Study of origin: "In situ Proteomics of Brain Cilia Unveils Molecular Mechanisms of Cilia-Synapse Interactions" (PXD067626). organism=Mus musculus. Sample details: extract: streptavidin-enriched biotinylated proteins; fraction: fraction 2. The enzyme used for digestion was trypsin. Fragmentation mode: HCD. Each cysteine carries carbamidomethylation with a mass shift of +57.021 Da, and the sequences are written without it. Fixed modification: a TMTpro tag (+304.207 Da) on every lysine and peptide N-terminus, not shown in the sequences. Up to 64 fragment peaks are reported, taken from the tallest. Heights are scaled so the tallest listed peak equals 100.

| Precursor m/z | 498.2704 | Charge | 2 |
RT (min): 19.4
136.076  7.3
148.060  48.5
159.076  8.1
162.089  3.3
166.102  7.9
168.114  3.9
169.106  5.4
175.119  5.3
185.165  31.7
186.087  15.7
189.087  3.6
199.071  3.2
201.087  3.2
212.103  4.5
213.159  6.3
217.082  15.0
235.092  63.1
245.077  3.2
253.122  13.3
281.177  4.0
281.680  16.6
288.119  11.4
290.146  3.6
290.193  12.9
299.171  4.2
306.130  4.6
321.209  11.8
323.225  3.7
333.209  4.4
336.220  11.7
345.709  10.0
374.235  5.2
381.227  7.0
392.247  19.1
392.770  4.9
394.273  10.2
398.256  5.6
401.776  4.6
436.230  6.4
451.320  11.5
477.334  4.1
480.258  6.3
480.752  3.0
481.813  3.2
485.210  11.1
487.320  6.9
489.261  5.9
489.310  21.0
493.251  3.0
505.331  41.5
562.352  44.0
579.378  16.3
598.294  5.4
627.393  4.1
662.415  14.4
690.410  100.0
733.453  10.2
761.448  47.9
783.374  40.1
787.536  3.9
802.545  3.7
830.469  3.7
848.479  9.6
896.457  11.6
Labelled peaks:
148.060 → y1
159.076 → internal AS
186.087 → internal GQ
217.082 → y2-H2O
235.092 → y2
288.119 → y3-H2O
299.171 → internal LGQ
306.130 → y3
392.247 → b1
477.334 → a2
487.320 → b2-H2O
489.261 → prec-H2O++
505.331 → b2
562.352 → b3
662.415 → a4
690.410 → b4
733.453 → a5
761.448 → b5
830.469 → b6-H2O
848.479 → b6
Suggested sequence: SLGQASE
Confidence: 99%
Elemental formula: C35[13C]7H71N9[15N]2O16
Precursor error: +0.7 ppm
Bond coverage: 6 of 6
Protein's organism: Mus musculus